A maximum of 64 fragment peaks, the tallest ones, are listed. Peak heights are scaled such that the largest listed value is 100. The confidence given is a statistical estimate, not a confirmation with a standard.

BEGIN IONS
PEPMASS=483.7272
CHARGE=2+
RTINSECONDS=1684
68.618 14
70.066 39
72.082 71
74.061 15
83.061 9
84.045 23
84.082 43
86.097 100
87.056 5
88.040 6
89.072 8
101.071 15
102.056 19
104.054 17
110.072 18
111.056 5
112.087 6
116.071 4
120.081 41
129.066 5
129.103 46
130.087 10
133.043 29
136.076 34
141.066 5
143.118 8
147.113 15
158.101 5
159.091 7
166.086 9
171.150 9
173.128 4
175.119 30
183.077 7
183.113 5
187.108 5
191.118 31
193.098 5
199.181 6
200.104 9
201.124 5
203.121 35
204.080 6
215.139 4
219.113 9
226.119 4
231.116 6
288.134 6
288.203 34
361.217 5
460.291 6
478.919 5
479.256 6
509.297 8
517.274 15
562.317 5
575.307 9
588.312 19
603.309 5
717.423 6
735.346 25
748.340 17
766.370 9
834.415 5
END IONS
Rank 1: AFC[Carbamidomethyl]AGGDIR
P(correct): 0.99
Elemental formula: C40H63N13O13S; Monoisotopic mass: 965.4389 Da; Error: +1.0 ppm; Bonds covered: 5 of 8; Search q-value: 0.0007; Source protein: 3-hydroxyisobutyryl-CoA hydrolase, mitochondrial (HIBCH, Q6NVY1); Observed mass: 965.440 Da; Stretches of unproven order: A1-F2, G5-D7
Matched peaks: 175.119: y(1) | 288.203: y(2) | 517.274: y(5) | 588.312: y(6) | 748.340: y(7) | 219.113: b(2) | 191.118: a(2) | 86.097: imm(L/I) | 88.040: imm(D) | 112.087: imm(R-NH3) | 120.081: imm(F) | 133.043: imm(C(cam))

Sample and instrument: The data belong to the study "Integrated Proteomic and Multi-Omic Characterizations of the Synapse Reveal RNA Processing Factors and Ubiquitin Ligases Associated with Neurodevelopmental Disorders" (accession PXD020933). The study covers Homo sapiens and Mus musculus. Conditions of this sample: strain: hiPSC-derived induced neurons; material: induced neurons; time: 3 weeks; extract: postsynaptic density fraction. Peptides were produced with trypsin as the protease. The instrument was Q Exactive, and the fragmentation method was HCD.